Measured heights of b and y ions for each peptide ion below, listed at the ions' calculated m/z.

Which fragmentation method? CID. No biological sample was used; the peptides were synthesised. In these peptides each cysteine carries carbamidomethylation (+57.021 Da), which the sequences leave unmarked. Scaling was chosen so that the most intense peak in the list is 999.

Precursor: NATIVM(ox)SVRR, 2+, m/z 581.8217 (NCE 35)
175.119	401	y1
186.087	173	b2
287.135	214	b3
331.220	106	y2
332.682	31	y5(2+)
382.216	666	y6(2+)
400.219	163	b4
430.288	96	y3
438.758	111	y7(2+)
489.282	154	y8(2+)
494.766	41	b9(2+)
499.287	206	b5
517.320	340	y4
524.800	242	y9(2+)
646.323	72	b6
664.356	134	y5
733.355	60	b7
763.424	156	y6
832.423	32	b8
876.508	48	y7
977.556	54	y8
988.524	999	b9
1048.593	4	y9

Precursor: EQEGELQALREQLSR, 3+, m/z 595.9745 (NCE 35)
175.119	9	y1
188.121	2	y3(2+)
252.150	1	y4(2+)
258.108	16	b2
262.151	49	y2
375.235	55	y3
387.151	11	b3
394.722	335	y6(2+)
444.173	5	b4
451.264	154	y7(2+)
486.783	346	y8(2+)
503.294	31	y4
550.812	231	y9(2+)
573.215	80	b5
577.794	152	b10(2+)
607.354	999	y10(2+)
632.336	56	y5
671.875	128	y11(2+)
686.299	19	b6
700.386	581	y12(2+)
706.344	37	b12(2+)
764.908	549	y13(2+)
788.437	20	y6
806.402	20	b14(2+)
885.395	3	b8
901.521	4	y7
972.559	1	y8
998.479	9	b9
1342.744	1	y11

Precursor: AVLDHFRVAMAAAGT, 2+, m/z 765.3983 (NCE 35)
248.124	3	y3
284.197	3	b3
319.161	7	y4
390.198	6	y5
399.224	7	b4
420.230	7	b7(2+)
424.226	2	y9(2+)
469.764	7	b8(2+)
505.283	27	b9(2+)
521.239	21	y6
536.283	10	b5
566.290	10	y11(2+)
570.803	36	b10(2+)
592.276	34	y7
606.321	126	b11(2+)
623.803	14	y12(2+)
641.840	386	b12(2+)
677.358	285	b13(2+)
680.346	32	y13(2+)
683.351	50	b6
691.344	323	y8
705.869	999	b14(2+)
729.880	34	y14(2+)
839.452	17	b7
847.445	18	y9
938.521	19	b8
994.514	17	y10
1009.558	43	b9
1131.573	11	y11
1140.598	30	b10
1211.635	27	b11
1246.600	10	y12
1282.672	36	b12
1353.710	3	b13
1359.684	5	y13
1410.731	3	b14

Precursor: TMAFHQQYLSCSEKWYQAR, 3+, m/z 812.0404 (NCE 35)
233.095	32	b2
246.156	22	y2
269.143	84	y4(2+)
304.133	117	b3
362.182	16	y5(2+)
374.215	77	y3
422.692	45	b7(2+)
426.230	149	y6(2+)
451.201	49	b4
490.751	63	y7(2+)
504.224	102	b8(2+)
534.267	91	y8(2+)
537.278	293	y4
588.260	152	b5
604.282	56	b10(2+)
614.282	194	y9(2+)
657.798	187	y10(2+)
684.297	85	b11(2+)
714.340	183	y11(2+)
716.318	130	b6
723.357	530	y5
792.334	96	b13(2+)
844.377	95	b7
851.452	262	y6
856.382	96	b14(2+)
859.901	211	y13(2+)
923.931	260	y14(2+)
949.422	138	b15(2+)
980.495	150	y7
992.460	999	y15(2+)
1007.440	138	b8
1030.953	76	b16(2+)
1067.527	192	y8
1094.983	69	b17(2+)
1120.524	110	b9
1130.501	135	b18(2+)
1167.033	37	y18(2+)
1207.556	87	b10
1227.557	85	y9
1314.590	102	y10
1367.587	40	b11
1427.674	87	y11
1454.619	29	b12
1583.662	62	b13
1590.737	13	y12
1711.757	3	b14
1718.796	8	y13

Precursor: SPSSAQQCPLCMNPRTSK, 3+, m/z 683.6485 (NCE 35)
234.145	10	y2
246.150	23	y4(2+)
272.124	47	b3
294.677	27	y5(2+)
335.193	16	y3
351.698	24	y6(2+)
359.156	41	b4
417.219	41	y7(2+)
430.193	69	b5
491.294	23	y4
497.234	64	y8(2+)
558.252	115	b6
588.346	214	y5
602.302	347	y10(2+)
682.318	1	y11(2+)
686.310	4	b7
702.389	110	y6
746.347	361	y12(2+)
810.376	806	y13(2+)
833.430	113	y7
845.895	720	y14(2+)
846.341	720	b8
857.877	16	b15(2+)
889.411	999	y15(2+)
908.400	22	b16(2+)
943.394	21	b9
951.916	33	b17(2+)
981.453	22	y17(2+)
993.460	123	y8
1056.478	39	b10
1106.545	26	y9
1203.597	54	y10
1216.509	21	b11
1363.628	9	y11
1461.592	3	b13
1491.687	2	y12

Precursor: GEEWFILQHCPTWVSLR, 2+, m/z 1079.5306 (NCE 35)
316.114	13	b3
375.235	94	y3
474.303	100	y4
502.193	52	b4
509.761	9	y8(2+)
578.290	34	y9(2+)
642.319	12	y10(2+)
649.262	86	b5
660.383	84	y5
698.861	41	y11(2+)
699.319	31	b11(2+)
755.403	120	y12(2+)
761.430	42	y6
762.346	178	b6
828.938	166	y13(2+)
842.882	8	b13(2+)
858.483	807	y7
875.430	144	b7
892.417	12	b14(2+)
921.977	273	y14(2+)
935.933	18	b15(2+)
986.499	280	y15(2+)
992.475	10	b16(2+)
1003.488	92	b8
1018.514	837	y8
1140.547	299	b9
1155.573	999	y9
1283.631	643	y10
1300.578	378	b10
1396.715	613	y11
1397.631	467	b11
1498.678	34	b12
1509.799	172	y12
1656.868	62	y13
1684.758	46	b13
1783.826	131	b14
1842.947	4	y14
1870.858	9	b15
1971.990	1	y15
1983.942	40	b16

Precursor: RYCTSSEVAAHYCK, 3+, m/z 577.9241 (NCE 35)
240.605	48	b3(2+)
291.129	45	b4(2+)
304.136	224	y4(2+)
307.143	157	y2
320.172	62	b2
334.645	91	b5(2+)
339.655	165	y5(2+)
375.174	258	y6(2+)
378.161	105	b6(2+)
424.708	738	y7(2+)
442.682	203	b7(2+)
470.207	999	y3
480.202	110	b3
489.229	119	y8(2+)
492.216	404	b8(2+)
527.735	398	b9(2+)
532.745	379	y9(2+)
563.253	483	b10(2+)
581.250	64	b4
607.266	479	y4
631.783	329	b11(2+)
668.282	282	b5
678.303	716	y5
713.314	398	b12(2+)
749.340	843	y6
755.314	208	b6
788.332	110	y13(2+)
793.330	660	b13(2+)
848.408	240	y7
884.357	945	b7
977.451	84	y8
983.425	177	b8
1054.462	137	b9
1064.483	36	y9
1125.499	172	b10
1252.563	20	y11
1262.558	5	b11

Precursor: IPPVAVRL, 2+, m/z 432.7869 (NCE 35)
132.102	6	y1
211.144	235	b2
279.192	2	y5(2+)
288.203	7	y2
308.197	6	b3
327.719	192	y6(2+)
367.240	40	b7(2+)
376.245	999	y7(2+)
387.271	16	y3
407.265	12	b4
458.309	33	y4
478.302	9	b5
557.377	17	y5
577.371	6	b6
654.430	807	y6
733.472	12	b7
751.482	15	y7

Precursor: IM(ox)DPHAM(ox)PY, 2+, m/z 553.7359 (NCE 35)
182.081	59	y1
261.127	100	b2
279.134	886	y2
305.636	1	b5(2+)
341.155	10	b6(2+)
366.163	5	y6(2+)
376.154	419	b3
414.673	91	b7(2+)
423.676	3	y7(2+)
426.169	76	y3
463.199	130	b8(2+)
473.206	23	b4
497.194	89	y8(2+)
497.206	89	y4
610.265	73	b5
634.265	36	y5
681.302	90	b6
731.318	569	y6
828.338	999	b7
846.345	371	y7
925.391	37	b8
993.380	76	y8

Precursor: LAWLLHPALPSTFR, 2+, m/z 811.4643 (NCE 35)
322.187	6	y2
371.208	77	b3
396.224	8	y7(2+)
416.247	17	b7(2+)
423.235	21	y3
444.751	24	y8(2+)
484.292	114	b4
508.308	8	b9(2+)
510.267	15	y4
513.280	54	y9(2+)
597.376	115	b5
600.350	10	b11(2+)
607.320	351	y5
626.364	97	y11(2+)
650.874	17	b12(2+)
719.404	135	y12(2+)
720.404	70	y6
724.408	47	b13(2+)
734.435	545	b6
754.922	55	y13(2+)
791.441	68	y7
831.488	17	b7
888.494	999	y8
902.525	42	b8
1015.609	127	b9
1025.553	397	y9
1112.661	6	b10
1138.637	106	y10
1199.693	10	b11
1251.721	32	y11
1300.741	7	b12
1437.800	12	y12
1447.810	16	b13

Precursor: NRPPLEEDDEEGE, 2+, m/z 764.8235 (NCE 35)
271.151	260	b2
334.124	52	y3
354.195	1	b6(2+)
368.204	9	b3
418.717	7	b7(2+)
463.167	31	y4
465.257	2	b4
476.230	3	b8(2+)
533.744	55	b9(2+)
578.194	330	y5
578.341	330	b5
598.265	173	b10(2+)
662.786	999	b11(2+)
691.297	591	b12(2+)
693.221	98	y6
707.383	314	b6
707.802	314	y12(2+)
822.264	154	y7
836.426	223	b7
951.306	357	y8
951.453	357	b8
1064.390	9	y9
1066.480	195	b9
1161.443	11	y10
1195.523	408	b10
1258.496	949	y11
1324.565	273	b11
1381.587	36	b12

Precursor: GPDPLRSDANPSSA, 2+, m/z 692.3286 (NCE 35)
264.119	13	y3
270.108	34	b3
361.172	400	y4
362.193	49	b7(2+)
367.161	27	b4
455.225	7	b9(2+)
475.215	103	y5
480.245	12	b5
509.252	10	y10(2+)
512.246	36	b10(2+)
546.252	58	y6
557.778	342	y11(2+)
560.773	137	b11(2+)
604.289	519	b12(2+)
615.291	14	y12(2+)
636.346	111	b6
647.805	566	b13(2+)
661.279	107	y7
663.818	1	y13(2+)
723.378	16	b7
748.311	28	y8
838.405	130	b8
904.412	20	y9
909.442	144	b9
1017.496	5	y10
1023.485	999	b10
1114.549	102	y11
1120.538	2	b11
1207.570	18	b12
1229.576	4	y12